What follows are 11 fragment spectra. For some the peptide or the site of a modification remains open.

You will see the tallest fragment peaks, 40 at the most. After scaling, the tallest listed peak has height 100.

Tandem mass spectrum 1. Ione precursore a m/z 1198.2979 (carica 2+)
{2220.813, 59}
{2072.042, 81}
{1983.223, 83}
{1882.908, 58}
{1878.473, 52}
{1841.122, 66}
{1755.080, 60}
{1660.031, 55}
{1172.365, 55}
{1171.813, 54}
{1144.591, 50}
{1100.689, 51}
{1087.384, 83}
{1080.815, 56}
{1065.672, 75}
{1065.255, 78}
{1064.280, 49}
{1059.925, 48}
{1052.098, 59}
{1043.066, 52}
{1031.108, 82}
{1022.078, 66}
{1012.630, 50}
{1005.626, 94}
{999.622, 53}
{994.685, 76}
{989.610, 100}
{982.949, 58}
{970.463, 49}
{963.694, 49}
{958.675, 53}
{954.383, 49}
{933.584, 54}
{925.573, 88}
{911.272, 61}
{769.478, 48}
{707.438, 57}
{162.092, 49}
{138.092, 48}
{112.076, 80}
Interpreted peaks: no ion series assigned
Putative peptide: no peptide assigned

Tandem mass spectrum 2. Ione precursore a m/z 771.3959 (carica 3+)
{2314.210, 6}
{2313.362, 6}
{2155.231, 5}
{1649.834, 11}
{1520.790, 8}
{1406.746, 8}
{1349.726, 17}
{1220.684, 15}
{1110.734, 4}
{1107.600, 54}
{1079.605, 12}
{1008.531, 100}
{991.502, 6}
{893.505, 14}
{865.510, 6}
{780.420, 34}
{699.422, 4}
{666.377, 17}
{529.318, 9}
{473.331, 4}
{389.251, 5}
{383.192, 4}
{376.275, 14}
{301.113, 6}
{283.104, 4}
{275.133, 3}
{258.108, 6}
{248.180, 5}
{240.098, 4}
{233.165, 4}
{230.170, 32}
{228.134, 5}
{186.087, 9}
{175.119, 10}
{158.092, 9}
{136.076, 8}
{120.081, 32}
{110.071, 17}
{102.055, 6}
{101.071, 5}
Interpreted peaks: no ion series assigned
Putative peptide: unidentified

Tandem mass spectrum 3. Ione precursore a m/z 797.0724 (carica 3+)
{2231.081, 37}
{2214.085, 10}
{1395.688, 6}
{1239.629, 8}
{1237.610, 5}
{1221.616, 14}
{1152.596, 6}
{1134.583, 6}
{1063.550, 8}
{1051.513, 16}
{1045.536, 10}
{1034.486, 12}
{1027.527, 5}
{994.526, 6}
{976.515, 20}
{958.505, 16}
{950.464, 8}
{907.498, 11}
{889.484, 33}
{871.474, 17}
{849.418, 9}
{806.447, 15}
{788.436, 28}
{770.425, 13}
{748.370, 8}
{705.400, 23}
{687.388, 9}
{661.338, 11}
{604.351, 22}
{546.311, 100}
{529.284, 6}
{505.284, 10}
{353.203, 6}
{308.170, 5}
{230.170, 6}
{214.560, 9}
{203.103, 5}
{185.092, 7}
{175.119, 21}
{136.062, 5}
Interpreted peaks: no ion series assigned
Putative peptide: no peptide assigned

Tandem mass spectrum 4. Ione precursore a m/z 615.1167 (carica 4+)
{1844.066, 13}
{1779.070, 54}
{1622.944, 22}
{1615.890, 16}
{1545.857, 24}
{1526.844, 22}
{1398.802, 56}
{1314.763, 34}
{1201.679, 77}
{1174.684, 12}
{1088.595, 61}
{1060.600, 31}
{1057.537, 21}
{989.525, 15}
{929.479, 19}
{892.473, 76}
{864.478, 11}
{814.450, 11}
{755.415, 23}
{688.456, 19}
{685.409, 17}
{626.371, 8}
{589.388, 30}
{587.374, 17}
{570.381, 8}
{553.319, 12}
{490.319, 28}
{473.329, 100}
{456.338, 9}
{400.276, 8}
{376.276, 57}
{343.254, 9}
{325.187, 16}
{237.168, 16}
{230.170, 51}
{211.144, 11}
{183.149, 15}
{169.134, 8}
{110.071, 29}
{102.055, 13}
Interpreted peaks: no ion series assigned
Putative peptide: unassigned

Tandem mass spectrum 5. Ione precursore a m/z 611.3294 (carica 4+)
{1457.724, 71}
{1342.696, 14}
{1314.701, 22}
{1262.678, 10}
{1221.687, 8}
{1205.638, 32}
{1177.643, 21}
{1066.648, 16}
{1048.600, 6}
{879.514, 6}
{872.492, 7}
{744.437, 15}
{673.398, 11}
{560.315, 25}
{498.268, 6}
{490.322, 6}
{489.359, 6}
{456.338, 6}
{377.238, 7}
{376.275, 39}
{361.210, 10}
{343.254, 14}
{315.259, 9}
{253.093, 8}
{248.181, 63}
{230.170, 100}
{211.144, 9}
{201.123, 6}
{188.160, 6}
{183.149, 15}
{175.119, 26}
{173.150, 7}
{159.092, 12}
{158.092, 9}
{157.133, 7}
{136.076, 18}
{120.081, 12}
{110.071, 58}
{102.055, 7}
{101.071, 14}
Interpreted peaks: no ion series assigned
Putative peptide: unknown

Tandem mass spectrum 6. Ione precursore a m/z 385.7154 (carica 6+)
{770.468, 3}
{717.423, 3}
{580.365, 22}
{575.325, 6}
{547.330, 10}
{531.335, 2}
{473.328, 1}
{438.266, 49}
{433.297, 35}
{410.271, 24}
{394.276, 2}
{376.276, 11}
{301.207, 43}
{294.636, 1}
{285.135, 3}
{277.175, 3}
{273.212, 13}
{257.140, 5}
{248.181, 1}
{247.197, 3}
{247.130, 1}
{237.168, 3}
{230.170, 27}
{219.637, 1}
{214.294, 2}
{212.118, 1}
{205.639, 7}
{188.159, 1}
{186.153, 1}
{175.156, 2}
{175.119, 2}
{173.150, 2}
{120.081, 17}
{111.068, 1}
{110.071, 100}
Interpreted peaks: no ion series assigned
Putative peptide: no reliable match

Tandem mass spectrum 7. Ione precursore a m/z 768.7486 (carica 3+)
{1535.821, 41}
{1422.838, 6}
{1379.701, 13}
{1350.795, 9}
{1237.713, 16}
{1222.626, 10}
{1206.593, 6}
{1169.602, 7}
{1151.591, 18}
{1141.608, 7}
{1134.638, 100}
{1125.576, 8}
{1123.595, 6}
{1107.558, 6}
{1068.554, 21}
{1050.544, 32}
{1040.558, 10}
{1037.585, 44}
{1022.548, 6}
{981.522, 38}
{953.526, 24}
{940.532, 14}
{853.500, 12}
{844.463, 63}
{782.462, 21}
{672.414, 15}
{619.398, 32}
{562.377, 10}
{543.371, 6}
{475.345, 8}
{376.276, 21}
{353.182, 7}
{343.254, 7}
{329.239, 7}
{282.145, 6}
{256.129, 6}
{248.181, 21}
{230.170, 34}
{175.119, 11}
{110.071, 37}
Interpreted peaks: no ion series assigned
Putative peptide: unidentified

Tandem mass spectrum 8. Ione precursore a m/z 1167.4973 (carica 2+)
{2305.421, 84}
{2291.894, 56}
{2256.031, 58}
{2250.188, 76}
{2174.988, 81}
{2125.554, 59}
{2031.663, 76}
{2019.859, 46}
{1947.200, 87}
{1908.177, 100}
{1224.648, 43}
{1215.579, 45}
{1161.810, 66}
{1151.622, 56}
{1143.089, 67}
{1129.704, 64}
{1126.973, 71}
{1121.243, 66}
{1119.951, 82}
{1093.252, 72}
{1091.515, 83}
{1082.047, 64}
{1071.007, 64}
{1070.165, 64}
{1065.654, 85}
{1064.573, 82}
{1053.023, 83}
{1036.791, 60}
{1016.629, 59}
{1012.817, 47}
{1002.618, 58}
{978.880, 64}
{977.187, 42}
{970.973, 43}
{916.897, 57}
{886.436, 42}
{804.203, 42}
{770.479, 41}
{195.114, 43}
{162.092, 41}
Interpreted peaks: no ion series assigned
Putative peptide: (ac)-WNSSDANFSC(cam)YHESVLGYR, low, 60%

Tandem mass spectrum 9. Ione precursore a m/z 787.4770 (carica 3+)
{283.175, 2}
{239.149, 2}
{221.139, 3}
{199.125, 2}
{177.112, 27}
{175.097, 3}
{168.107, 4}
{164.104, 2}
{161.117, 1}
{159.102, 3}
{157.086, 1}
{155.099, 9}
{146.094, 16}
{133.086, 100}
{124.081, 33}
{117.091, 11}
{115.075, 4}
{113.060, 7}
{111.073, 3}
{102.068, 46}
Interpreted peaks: no ion series assigned
Putative peptide: no peptide assigned

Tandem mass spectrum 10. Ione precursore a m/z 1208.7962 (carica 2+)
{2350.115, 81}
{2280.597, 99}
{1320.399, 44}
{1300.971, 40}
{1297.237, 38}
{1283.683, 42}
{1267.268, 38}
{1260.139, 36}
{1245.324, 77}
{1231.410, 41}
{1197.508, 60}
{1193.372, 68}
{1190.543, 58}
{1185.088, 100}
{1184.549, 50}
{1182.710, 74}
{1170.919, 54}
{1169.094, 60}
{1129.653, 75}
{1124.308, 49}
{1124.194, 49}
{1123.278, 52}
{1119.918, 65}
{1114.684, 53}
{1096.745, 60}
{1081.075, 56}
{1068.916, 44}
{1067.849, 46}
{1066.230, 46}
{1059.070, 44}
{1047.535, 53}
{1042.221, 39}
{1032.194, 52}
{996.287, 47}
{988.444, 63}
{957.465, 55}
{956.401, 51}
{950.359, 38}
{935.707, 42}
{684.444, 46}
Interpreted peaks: no ion series assigned
Putative peptide: no reliable match

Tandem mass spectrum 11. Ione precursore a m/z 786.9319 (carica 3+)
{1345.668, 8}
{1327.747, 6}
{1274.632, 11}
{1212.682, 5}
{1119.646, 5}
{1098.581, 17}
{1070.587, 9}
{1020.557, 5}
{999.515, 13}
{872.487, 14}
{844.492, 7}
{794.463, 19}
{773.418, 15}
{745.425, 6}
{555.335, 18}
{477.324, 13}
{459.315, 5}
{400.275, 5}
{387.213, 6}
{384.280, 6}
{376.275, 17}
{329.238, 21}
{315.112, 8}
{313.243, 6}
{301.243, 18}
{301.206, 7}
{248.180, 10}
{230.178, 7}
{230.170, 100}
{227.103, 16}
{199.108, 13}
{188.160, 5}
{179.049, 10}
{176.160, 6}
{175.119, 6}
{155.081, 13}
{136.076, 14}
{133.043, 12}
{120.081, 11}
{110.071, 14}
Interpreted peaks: no ion series assigned
Putative peptide: unidentified

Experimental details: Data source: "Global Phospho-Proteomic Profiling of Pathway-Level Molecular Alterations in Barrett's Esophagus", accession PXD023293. The biological material was derived from Homo sapiens. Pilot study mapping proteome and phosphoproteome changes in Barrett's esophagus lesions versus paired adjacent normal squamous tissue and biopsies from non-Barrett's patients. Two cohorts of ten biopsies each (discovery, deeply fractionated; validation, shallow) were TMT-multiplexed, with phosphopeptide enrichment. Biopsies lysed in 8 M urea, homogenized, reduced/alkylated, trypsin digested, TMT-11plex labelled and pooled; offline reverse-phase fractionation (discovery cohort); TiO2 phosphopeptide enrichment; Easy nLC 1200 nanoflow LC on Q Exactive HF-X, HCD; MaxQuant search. Proteins were proteolysed with trypsin. Run on Q Exactive HF-X. Processing: isotope clusters collapsed and converted to charge 1; other peaks left as measured.